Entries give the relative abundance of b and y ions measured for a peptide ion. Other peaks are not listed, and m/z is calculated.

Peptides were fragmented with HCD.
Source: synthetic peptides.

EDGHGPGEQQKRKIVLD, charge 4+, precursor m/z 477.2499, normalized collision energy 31
134.045, 1.00 y1;
245.077, 0.02 b2;
247.129, 0.28 y2;
376.568, 0.03 y9³⁺;
419.582, 0.02 y10³⁺;
439.157, 0.02 b4;
470.940, 0.14 y12³⁺;
489.947, 0.16 y13³⁺;
496.179, 0.02 b5;
500.319, 0.12 y8²⁺;
518.210, 0.11 b10²⁺;
520.934, 0.05 b14³⁺;
535.634, 0.12 y14³⁺;
553.957, 0.03 b15³⁺;
554.641, 0.28 y15³⁺;
564.348, 0.33 y9²⁺;
591.652, 0.08 b16³⁺;
592.983, 0.45 y16³⁺;
628.870, 0.22 y10²⁺;
657.380, 0.48 y11²⁺;
705.907, 0.11 y12²⁺;
734.418, 0.20 y13²⁺

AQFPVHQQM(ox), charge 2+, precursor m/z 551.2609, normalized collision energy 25
166.053, 0.15 y1;
200.103, 1.00 b2;
294.112, 0.02 y2;
347.171, 0.22 b3;
378.179, 0.08 y6²⁺;
422.170, 0.03 y3;
451.713, 0.26 y7²⁺;
515.742, 0.02 y8²⁺;
559.229, 0.15 y4;
658.298, 0.04 y5;
680.352, 0.02 b6;
755.350, 0.96 y6;
808.410, 0.02 b7;
902.419, 0.87 y7;
936.469, 0.06 b8

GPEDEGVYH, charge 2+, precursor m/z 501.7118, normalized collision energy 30
155.081, 0.96 b2;
156.077, 1.00 y1;
238.119, 0.02 y4²⁺;
284.124, 0.39 b3;
319.140, 0.93 y2;
399.151, 0.21 b4;
418.208, 0.07 y3;
473.201, 0.92 y8²⁺;
475.230, 0.56 y4;
528.194, 0.06 b5;
604.273, 0.48 y5;
719.299, 0.77 y6;
848.342, 0.67 y7

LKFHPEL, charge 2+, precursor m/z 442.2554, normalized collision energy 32
132.102, 0.11 y1;
242.186, 0.08 b2;
261.145, 0.07 y2;
312.187, 0.01 b5²⁺;
358.197, 1.00 y3;
376.708, 0.06 b6²⁺;
385.713, 0.10 y6²⁺;
389.255, 0.04 b3;
495.256, 0.11 y4;
526.314, 0.18 b4;
642.325, 0.18 y5;
752.409, 0.06 b6;
770.420, 0.31 y6

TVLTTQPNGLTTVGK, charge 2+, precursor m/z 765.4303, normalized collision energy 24
201.123, 0.28 b2;
204.134, 0.13 y2;
303.203, 0.02 y3;
314.207, 0.14 b3;
404.250, 0.03 y4;
415.255, 0.12 b4;
505.298, 0.05 y5;
507.783, 0.02 y10²⁺;
516.303, 0.03 b5;
558.306, 0.03 y11²⁺;
608.830, 0.06 y12²⁺;
644.361, 0.12 b6;
665.372, 0.21 y13²⁺;
675.404, 0.02 y7;
789.446, 0.03 y8;
886.499, 1.00 y9;
1014.558, 0.15 y10;
1115.605, 0.21 y11;
1126.610, 0.02 b11;
1216.653, 0.20 y12;
1329.737, 0.09 y13

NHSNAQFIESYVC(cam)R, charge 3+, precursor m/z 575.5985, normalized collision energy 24
175.119, 0.04 y1;
252.109, 0.03 b2;
262.614, 0.05 b5²⁺;
299.144, 0.03 y4²⁺;
326.644, 0.14 b6²⁺;
335.150, 0.17 y2;
342.660, 0.03 y5²⁺;
400.178, 0.43 b7²⁺;
407.182, 0.03 y6²⁺;
434.218, 0.32 y3;
453.184, 0.05 b4;
456.720, 0.15 b8²⁺;
463.724, 0.06 y7²⁺;
521.241, 0.07 b9²⁺;
524.221, 0.12 b5;
537.258, 0.02 y8²⁺;
564.757, 0.04 b10²⁺;
597.281, 0.25 y4;
652.280, 0.59 b6;
684.313, 0.70 y5;
799.348, 0.82 b7;
813.356, 1.00 y6;
912.432, 0.12 b8;
926.440, 0.20 y7;
1041.475, 0.03 b9;
1073.508, 0.10 y8;
1128.507, 0.02 b10